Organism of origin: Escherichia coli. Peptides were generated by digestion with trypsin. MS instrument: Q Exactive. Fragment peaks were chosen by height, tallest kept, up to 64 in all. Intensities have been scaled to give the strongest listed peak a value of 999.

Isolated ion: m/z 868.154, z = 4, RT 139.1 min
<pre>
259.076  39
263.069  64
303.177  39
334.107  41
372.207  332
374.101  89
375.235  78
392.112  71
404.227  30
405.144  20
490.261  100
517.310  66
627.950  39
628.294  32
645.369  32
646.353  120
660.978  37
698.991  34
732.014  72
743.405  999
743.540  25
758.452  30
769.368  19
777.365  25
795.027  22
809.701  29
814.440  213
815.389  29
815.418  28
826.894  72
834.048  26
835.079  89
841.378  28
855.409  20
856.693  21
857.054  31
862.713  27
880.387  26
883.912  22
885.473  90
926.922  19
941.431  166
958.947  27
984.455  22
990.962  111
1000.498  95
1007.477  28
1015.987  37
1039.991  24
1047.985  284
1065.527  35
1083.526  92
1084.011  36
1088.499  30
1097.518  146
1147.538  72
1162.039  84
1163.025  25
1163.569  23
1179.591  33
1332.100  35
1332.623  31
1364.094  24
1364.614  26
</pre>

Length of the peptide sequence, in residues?
Residue count: 32.

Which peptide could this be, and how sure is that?
KNHEEEM(+15.99)NALRGQVGGDVNVEM(+15.99)DAAPGVDLSR (prob. 0.98)

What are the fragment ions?
743.405 -> y7; 372.207 -> y7 2+; 1047.985 -> b19 2+; 814.440 -> y8; 941.431 -> b17 2+; 1097.518 -> b20 2+; 646.353 -> y6; 990.962 -> b18 2+; 490.261 -> y4; 1000.498 -> y10; 885.473 -> y9; 374.101 -> internal EM(+15.99)D-H2O; 1162.039 -> b21 2+; 375.235 -> y3; 826.894 -> b14 2+; 732.014 -> b20 3+; 1147.538 -> y11; 392.112 -> internal EM(+15.99)D; 263.069 -> internal M(+15.99)D; 334.107 -> internal M(+15.99)DA; 627.950 -> b17 3+; 660.978 -> b18 3+; 698.991 -> b19 3+; 1088.499 -> b20-H2O 2+; 958.947 -> y19 2+; 777.365 -> b13 2+; 1364.094 -> b25 2+; 883.912 -> b16 2+; 405.144 -> internal M(+15.99)DAA; 855.409 -> b15 2+

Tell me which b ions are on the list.
b13, b14, b15, b16, b17, b18, b19, b20, b21 and b25.

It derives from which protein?
Keratin, type I cytoskeletal 14 (KRT14, P02533, Homo sapiens), residues 251 to 282.